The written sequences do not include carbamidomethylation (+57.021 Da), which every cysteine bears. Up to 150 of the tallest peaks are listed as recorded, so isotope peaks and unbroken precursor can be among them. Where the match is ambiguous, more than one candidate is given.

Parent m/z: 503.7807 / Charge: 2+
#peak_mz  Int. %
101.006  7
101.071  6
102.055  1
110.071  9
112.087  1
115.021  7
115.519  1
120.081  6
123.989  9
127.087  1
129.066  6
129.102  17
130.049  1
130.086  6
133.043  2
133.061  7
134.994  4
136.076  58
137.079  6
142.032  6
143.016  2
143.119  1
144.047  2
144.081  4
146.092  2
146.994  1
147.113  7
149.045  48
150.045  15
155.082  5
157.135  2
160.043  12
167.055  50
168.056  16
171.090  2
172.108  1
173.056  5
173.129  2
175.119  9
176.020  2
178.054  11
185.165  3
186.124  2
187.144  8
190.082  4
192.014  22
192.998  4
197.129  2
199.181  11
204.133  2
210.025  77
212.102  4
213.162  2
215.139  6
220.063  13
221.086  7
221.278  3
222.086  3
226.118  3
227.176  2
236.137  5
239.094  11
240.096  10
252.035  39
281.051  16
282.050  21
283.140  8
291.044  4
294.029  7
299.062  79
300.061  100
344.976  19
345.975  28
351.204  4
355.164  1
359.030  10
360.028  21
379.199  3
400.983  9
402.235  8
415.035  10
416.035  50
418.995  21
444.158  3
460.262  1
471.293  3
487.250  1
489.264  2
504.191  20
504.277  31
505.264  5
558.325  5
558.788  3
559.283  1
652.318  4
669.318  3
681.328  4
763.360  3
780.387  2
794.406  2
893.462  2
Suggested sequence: ILQYSPTGK
Certainty: 90%
Modified residues: none
Formula: C46H75N11O14
Error: -2.6 ppm
Explained intensity: 12%
Backbone bonds with an ion: 7 of 8
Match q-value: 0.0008
Marked peaks: 101.071: Q immonium; 129.102: y(1)-H2O+; 130.086: y(1)-NH3+; 136.076: Y immonium; 137.079: Y immonium iso1; 147.113: y(1)+; 186.124: y(2)-H2O+; 199.181: a(2)+; 204.133: y(2)+; 227.176: b(2)+; 402.235: y(4)+; 489.264: y(5)+; 652.318: y(6)+; 763.360: y(7)-NH3+; 780.387: y(7)+; 893.462: y(8)+

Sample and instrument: The digest was prepared with trypsin. Instrument | Orbitrap Fusion. Fragment peaks have been charge-reduced to 1+ wherever their charge could be determined.